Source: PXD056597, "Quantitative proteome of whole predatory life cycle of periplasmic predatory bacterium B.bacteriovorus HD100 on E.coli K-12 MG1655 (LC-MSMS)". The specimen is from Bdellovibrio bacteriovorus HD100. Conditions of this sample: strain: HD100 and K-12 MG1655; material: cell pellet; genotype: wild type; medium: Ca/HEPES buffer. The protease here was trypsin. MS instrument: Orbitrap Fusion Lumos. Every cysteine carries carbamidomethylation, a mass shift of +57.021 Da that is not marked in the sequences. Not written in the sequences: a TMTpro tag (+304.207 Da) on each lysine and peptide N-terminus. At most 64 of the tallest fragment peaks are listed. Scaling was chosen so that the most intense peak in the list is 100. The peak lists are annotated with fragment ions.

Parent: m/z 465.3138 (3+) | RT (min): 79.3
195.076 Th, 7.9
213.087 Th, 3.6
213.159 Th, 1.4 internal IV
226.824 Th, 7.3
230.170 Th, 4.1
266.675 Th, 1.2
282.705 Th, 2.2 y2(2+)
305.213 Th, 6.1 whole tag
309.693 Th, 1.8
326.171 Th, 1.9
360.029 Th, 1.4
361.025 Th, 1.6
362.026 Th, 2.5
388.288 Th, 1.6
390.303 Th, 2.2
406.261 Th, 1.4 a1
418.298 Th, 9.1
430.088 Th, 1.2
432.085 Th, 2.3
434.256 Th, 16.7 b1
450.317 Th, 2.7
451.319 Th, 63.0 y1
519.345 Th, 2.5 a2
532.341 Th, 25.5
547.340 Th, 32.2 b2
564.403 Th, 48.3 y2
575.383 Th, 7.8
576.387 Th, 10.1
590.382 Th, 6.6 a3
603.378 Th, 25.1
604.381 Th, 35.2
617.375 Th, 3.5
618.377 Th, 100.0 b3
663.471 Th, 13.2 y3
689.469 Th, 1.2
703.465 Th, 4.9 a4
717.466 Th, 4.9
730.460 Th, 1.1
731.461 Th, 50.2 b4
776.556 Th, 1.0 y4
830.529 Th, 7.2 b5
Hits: {"ELAIVLK": "95%"}
PTMs: only the fixed ones; Chemical formula: C53[13C]14H118N10[15N]4O16; Precursor mass error: -0.4 ppm; Share of listed intensity explained: 68%; Backbone bonds with an ion: 6 of 6; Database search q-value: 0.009; Protein match: Translation initiation factor IF-2 (infB, Q6MMS6); Location: 769-775; Stretches of unproven order: none